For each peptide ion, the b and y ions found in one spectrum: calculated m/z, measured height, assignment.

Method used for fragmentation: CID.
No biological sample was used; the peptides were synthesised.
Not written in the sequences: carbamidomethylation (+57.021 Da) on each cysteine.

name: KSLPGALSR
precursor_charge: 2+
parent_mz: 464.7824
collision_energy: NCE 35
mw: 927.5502
mz: [175.119, 216.134, 262.151, 300.677, 329.218, 357.219, 375.235, 446.272, 503.294, 600.346, 713.430, 754.446, 800.462]
RelativeIntensity: [10, 40, 20, 90, 120, 60, 20, 40, 50, 1000, 240, 20, 680]
ann: ["y1", "b2", "y2", "y6^2", "b3", "y7^2", "y3", "y4", "y5", "y6", "y7", "b8", "y8"]

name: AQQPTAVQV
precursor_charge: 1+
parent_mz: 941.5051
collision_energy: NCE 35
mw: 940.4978
mz: [328.162, 526.262, 597.299, 614.351, 696.367, 742.409, 824.426]
RelativeIntensity: [20, 30, 240, 710, 1000, 210, 500]
ann: ["b3", "b5", "b6", "y6", "b7", "y7", "b8"]

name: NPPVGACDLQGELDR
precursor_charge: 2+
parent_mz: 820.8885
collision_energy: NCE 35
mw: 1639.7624
mz: [403.230, 408.224, 532.273, 536.283, 589.294, 666.814, 715.341, 717.353, 763.867, 811.340, 830.437, 924.424, 945.464, 1052.483, 1105.494, 1176.531, 1233.553, 1238.547, 1332.621, 1351.631, 1429.674, 1466.658]
RelativeIntensity: [40, 30, 10, 20, 140, 10, 810, 80, 1000, 130, 70, 20, 60, 40, 100, 60, 220, 20, 50, 10, 170, 20]
ann: ["y3", "b4", "y4", "b6", "y5", "y12^2", "y13^2", "y6", "y14^2", "b8", "y7", "b9", "y8", "b10", "y9", "y10", "y11", "b12", "y12", "b13", "y13", "b14"]

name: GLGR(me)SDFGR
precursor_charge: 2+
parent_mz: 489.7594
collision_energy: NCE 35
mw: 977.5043
mz: [175.119, 376.196, 379.209, 398.251, 404.707, 461.249, 581.268, 600.310, 747.378, 804.400]
RelativeIntensity: [40, 10, 1000, 10, 20, 60, 70, 990, 30, 70]
ann: ["y1", "y6^2", "y3", "b4", "y7^2", "y8^2", "y5", "b6", "b7", "b8"]

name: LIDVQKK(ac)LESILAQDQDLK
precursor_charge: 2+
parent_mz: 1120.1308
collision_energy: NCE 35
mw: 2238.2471
mz: [342.202, 375.224, 441.271, 503.282, 522.290, 555.332, 565.806, 569.329, 598.848, 618.309, 655.390, 686.870, 697.424, 746.368, 747.451, 811.480, 817.405, 835.970, 867.530, 868.993, 899.999, 930.489, 949.533, 980.614, 990.536, 1007.047, 1043.573, 1047.078, 1063.589, 1109.656, 1130.605, 1196.688, 1259.648, 1309.773, 1372.732, 1422.857, 1493.894, 1542.837, 1621.952, 1670.932, 1736.979, 1798.991, 1865.038, 1898.059, 1980.065]
RelativeIntensity: [50, 50, 40, 230, 20, 20, 30, 90, 20, 250, 30, 30, 80, 240, 40, 20, 820, 100, 410, 60, 110, 1000, 420, 440, 80, 300, 310, 140, 120, 400, 560, 180, 610, 490, 780, 560, 350, 760, 250, 260, 360, 60, 40, 20, 350]
ann: ["b3", "y3", "b4", "y4", "y9^2", "b9^2", "y10^2", "b5", "b10^2", "y5", "b11^2", "y12^2", "b6", "y6", "b13^2", "b14^2", "y7", "y14^2", "b7", "b15^2", "y15^2", "y8", "y16^2", "b8", "b17^2", "y17^2", "y9", "b18^2", "y18^2", "b9", "y10", "b10", "y11", "b11", "y12", "b12", "b13", "y13", "b14", "y14", "b15", "y15", "b16", "y16", "b17"]

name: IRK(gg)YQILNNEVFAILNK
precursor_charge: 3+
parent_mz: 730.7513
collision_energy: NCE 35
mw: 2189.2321
mz: [244.166, 256.669, 261.156, 270.192, 279.684, 338.200, 353.218, 374.240, 402.230, 402.753, 458.772, 467.274, 487.324, 512.330, 515.314, 524.295, 558.361, 572.335, 581.317, 629.357, 637.859, 675.394, 693.878, 694.401, 705.429, 743.412, 758.430, 803.452, 804.498, 816.946, 839.962, 852.465, 909.007, 916.536, 933.540, 961.031, 965.549, 1022.571, 1029.620, 1039.081, 1047.583, 1143.663, 1161.626, 1257.706, 1274.710]
RelativeIntensity: [130, 30, 190, 30, 20, 20, 30, 390, 90, 50, 260, 70, 260, 120, 460, 100, 380, 240, 70, 400, 220, 210, 1000, 470, 950, 220, 110, 260, 690, 450, 80, 320, 860, 360, 370, 100, 340, 130, 200, 160, 240, 80, 280, 40, 70]
ann: ["y4^2", "b3^2", "y2", "b2", "y5^2", "b4^2", "y6^2", "y3", "b5^2", "y7^2", "b6^2", "y8^2", "y4", "b3", "b7^2", "y9^2", "y5", "b8^2", "y10^2", "b9^2", "y11^2", "b4", "b10^2", "y12^2", "y6", "b11^2", "y13^2", "b5", "y7", "b12^2", "y14^2", "b13^2", "b14^2", "b6", "y8", "y15^2", "b15^2", "b16^2", "b7", "y16^2", "y9", "b8", "y10", "b9", "y11"]